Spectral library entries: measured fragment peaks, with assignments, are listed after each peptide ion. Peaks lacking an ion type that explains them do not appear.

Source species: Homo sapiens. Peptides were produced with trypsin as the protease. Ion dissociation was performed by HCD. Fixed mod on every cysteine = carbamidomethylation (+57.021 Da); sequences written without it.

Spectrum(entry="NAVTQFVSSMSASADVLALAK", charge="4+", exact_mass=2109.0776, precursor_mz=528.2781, data=[(147.076, 0.13, "internal SS-28"), (147.113, 0.58, "y1"), (157.133, 0.26, "internal LA-28"), (158.092, 0.56, "a2"), (159.077, 0.43, "internal SA"), (159.113, 0.14, "internal VS-28"), (175.071, 0.18, "internal SS"), (185.129, 0.32, "internal LA"), (185.165, 0.23, "internal VL-28"), (186.087, 0.77, "b2"), (187.071, 0.13, "internal AD"), (187.108, 0.42, "internal VS"), (191.085, 0.25, "internal SM-28"), (200.140, 0.18, "y2-18"), (201.122, 0.26, "y2-17"), (213.159, 0.19, "internal VL"), (218.150, 0.80, "y2"), (219.080, 0.21, "internal SM"), (230.114, 0.34, "internal TQ"), (257.161, 0.13, "a3"), (274.104, 0.29, "internal SAD"), (284.196, 0.14, "internal VLA"), (285.156, 1.00, "b3"), (298.212, 0.16, "internal LAL"), (328.186, 0.17, "internal DVL"), (329.184, 0.16, "internal VTQ"), (331.235, 0.44, "y3"), (368.192, 0.21, "b4-18"), (377.183, 0.18, "internal TQF"), (386.206, 0.25, "b4"), (399.224, 0.30, "internal ADVL"), (402.271, 0.87, "y4"), (476.250, 0.16, "internal VTQF"), (496.253, 0.26, "b5-18"), (514.262, 0.34, "b5"), (515.355, 0.98, "y5"), (614.425, 0.41, "y6"), (643.320, 0.15, "b6-18"), (644.307, 0.32, "b6-17"), (661.329, 0.62, "b6"), (729.451, 0.64, "y7"), (800.491, 0.34, "y8"), (887.520, 0.55, "y9"), (958.559, 0.29, "y10"), (1045.591, 0.36, "y11")])
Match probability: 99%

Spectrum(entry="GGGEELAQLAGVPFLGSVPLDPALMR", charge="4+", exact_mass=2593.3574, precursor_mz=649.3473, data=[(183.149, 0.16, "internal PL-28"), (185.128, 0.02, "internal LA"), (187.072, 0.04, "internal GE"), (200.103, 0.03, "internal AQ"), (211.144, 0.08, "internal PL"), (217.134, 0.24, "internal PF-28"), (242.150, 0.02, "internal QL"), (244.092, 0.02, "internal GGE"), (245.129, 0.23, "internal PF"), (282.181, 0.03, "internal PAL"), (294.172, 0.03, "y5^2"), (301.115, 0.02, "b4"), (306.159, 0.03, "y2"), (313.187, 0.03, "internal LAQ"), (326.171, 0.23, "internal PLD"), (358.213, 0.09, "internal PFL"), (412.147, 0.02, "b5-18"), (413.219, 0.03, "internal PALM"), (415.234, 0.10, "internal PFLG"), (419.244, 0.07, "y3"), (430.158, 0.03, "b5"), (456.753, 0.03, "y8^2"), (490.281, 0.08, "y4"), (502.266, 0.06, "internal PFLGS"), (515.248, 0.02, "a6"), (525.231, 0.03, "b6-18"), (543.240, 0.05, "b6"), (570.306, 0.03, "y5-17"), (587.334, 1.00, "y5"), (596.271, 0.02, "b7-18"), (601.336, 0.06, "internal PFLGSV"), (614.274, 0.06, "b7"), (702.359, 0.19, "y6"), (724.323, 0.03, "b8-18"), (742.336, 0.11, "b8"), (815.441, 0.07, "y7"), (837.407, 0.02, "b9-18"), (855.419, 0.07, "b9"), (912.496, 0.56, "y8"), (926.467, 0.04, "b10"), (965.467, 0.03, "b11-18"), (983.480, 0.11, "b11"), (1011.560, 0.02, "y9"), (1064.538, 0.03, "b12-18"), (1082.548, 0.10, "b12"), (1098.592, 0.02, "y10"), (1155.621, 0.07, "y11"), (1268.706, 0.03, "y12")])
Match probability: 99%